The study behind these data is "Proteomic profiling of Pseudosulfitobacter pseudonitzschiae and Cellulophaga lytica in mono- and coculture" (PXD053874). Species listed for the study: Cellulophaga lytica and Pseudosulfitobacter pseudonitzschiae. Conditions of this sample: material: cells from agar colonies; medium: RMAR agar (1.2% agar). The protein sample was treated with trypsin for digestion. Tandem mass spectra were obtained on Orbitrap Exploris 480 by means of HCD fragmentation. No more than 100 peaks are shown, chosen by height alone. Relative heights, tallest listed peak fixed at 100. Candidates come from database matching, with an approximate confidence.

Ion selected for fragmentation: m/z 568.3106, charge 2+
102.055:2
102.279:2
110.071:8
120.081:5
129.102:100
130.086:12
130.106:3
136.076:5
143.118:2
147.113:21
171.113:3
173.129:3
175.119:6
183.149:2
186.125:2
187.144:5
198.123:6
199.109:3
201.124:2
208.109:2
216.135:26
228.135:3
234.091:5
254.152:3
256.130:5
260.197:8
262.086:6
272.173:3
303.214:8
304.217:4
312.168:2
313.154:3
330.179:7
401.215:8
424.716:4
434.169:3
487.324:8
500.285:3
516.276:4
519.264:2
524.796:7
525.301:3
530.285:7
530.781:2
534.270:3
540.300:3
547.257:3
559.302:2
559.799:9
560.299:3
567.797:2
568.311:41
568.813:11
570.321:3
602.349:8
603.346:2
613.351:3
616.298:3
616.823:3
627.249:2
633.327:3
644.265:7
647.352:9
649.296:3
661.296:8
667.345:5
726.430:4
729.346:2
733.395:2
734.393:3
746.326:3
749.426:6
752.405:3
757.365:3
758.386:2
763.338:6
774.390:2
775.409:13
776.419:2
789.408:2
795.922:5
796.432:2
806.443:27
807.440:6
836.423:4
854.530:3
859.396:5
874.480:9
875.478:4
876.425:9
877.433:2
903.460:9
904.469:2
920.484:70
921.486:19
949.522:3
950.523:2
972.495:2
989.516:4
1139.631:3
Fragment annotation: 129.102 is y1-H2O | 920.484 is y8 | 568.311 is precursor++ | 806.443 is y7 | 216.135 is b2 | 147.113 is y1 | 921.486 is y8 isotope | 130.086 is y1-NH3 | 568.813 is precursor++ isotope | 559.799 is precursor-NH3++ | 903.460 is y8-NH3 | 876.425 is b8 | 260.197 is y2 | 487.324 is y4 | 602.349 is y5 | 330.179 is b3 | 524.796 is y9++ | 807.440 is y7 isotope | 763.338 is b7 | 749.426 is y6 | 198.123 is b2-H2O | 120.081 is Imm-F | 859.396 is b8-NH3 | 989.516 is b9 | 516.276 is y9-NH3++ | 534.270 is b5 | 130.106 is y1-H2O isotope | 199.109 is b2-NH3 | 560.299 is precursor-NH3++ isotope | 525.301 is y9++ isotope | 649.296 is b6 | 313.154 is b3-NH3 | 228.135 is int(NL) | 434.169 is int(NGFD) | 789.408 is y7-NH3 | 312.168 is b3-H2O | 904.469 is y8-NH3 isotope | 877.433 is b8 isotope | 559.302 is precursor-H2O++
Candidates, best first: {"SKNGFDNLIK": "very high"}
Monoisotopic mass: 1134.6033 Da
Precursor mass error: +2.9 ppm
Intensity explained: 67%
Stretches of unproven order: none